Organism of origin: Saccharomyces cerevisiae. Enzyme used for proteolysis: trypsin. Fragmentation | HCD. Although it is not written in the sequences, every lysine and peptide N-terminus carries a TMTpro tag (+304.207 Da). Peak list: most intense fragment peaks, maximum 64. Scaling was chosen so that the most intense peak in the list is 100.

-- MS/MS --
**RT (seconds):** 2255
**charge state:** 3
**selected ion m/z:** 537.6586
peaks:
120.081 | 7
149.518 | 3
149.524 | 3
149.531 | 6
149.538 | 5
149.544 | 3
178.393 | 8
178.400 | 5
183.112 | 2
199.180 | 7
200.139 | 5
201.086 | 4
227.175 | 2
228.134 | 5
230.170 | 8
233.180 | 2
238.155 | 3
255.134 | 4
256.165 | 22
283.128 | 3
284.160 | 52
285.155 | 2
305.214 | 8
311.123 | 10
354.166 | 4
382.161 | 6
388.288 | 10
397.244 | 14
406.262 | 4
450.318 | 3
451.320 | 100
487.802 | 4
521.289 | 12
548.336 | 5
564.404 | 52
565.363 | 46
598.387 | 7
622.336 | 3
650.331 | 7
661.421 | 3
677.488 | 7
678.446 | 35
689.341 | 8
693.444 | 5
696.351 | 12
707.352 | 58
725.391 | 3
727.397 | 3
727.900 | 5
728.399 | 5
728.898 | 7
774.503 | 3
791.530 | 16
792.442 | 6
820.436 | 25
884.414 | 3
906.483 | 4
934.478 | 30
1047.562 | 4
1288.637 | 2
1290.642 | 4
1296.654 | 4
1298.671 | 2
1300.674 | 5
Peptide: TDEGLNLLK
Posterior probability: 99%
Precursor error: +0.2 ppm
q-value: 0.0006
Neutral mass: 1609.954 Da
Annotated peaks:
451.320: y1
564.404: y2
677.488: y3
791.530: y4
406.262: b1
521.289: b2
650.331: b3
707.352: b4
820.436: b5
934.478: b6
1047.562: b7
774.503: y4-NH3
689.341: b4-H2O
622.336: a3
792.442: a5
906.483: a6
199.180: int. LL-CO
200.139: int. LN-CO
227.175: int. LL
228.134: int. LN
285.155: int. GLN
305.214: whole tag